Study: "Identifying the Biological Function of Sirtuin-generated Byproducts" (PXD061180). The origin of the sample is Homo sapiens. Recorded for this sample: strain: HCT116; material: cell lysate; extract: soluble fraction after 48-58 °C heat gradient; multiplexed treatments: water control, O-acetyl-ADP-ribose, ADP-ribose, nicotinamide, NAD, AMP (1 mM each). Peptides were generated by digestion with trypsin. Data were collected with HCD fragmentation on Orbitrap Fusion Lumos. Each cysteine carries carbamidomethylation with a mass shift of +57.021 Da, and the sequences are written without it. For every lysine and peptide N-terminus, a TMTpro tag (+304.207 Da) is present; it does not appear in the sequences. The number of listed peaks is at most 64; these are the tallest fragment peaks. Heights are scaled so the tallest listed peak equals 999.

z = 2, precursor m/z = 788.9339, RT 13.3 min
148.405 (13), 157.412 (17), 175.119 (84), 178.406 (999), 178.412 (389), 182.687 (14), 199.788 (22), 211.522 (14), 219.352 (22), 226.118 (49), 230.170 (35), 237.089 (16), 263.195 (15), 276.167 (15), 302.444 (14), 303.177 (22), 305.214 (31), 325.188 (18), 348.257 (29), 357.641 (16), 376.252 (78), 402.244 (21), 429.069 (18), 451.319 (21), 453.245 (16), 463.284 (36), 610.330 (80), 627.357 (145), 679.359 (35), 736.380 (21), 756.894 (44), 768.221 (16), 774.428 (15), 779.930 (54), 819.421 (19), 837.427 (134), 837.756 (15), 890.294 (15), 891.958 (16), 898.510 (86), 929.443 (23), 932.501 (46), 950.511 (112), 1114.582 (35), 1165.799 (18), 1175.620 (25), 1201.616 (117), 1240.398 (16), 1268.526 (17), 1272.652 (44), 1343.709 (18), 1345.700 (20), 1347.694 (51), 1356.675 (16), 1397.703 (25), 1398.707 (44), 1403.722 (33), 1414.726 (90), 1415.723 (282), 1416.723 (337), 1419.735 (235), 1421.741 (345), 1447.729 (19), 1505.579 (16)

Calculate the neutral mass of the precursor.
It comes to 1575.853 Da, via (m/z − 1.00728) × 2.

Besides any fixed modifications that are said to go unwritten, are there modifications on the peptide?
Nope.

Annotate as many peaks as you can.
- 175.119: y1 +R
- 303.177: y2 +Q
- 402.244: y3 +V
- 627.357: y5 +PQ
- 898.510: y8 +GTI
- 1114.582: y10 +SE
- 1201.616: y11 +S
- 376.252: b1 +A
- 463.284: b2 +S
- 679.359: b4 +SE
- 736.380: b5 +G
- 837.427: b6 +T
- 950.511: b7 +I
- 1175.620: b9 +PQ
- 610.330: y5-NH3
- 819.421: b6-H2O
- 932.501: b7-H2O
- 348.257: a1
- 779.930: p-H2O++
- 325.188: internal-PQV
- 453.245: internal-PQVQ
- 305.214: intact tag

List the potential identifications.
ASSEGTIPQVQR
Estimated confidence: high, 99%

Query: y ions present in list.
y1, y2, y3, y5, y8, y10 and y11.

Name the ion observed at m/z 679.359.
That peak, m/z 679.359, is b4: the first 4 residues (ASSE), charge 1+.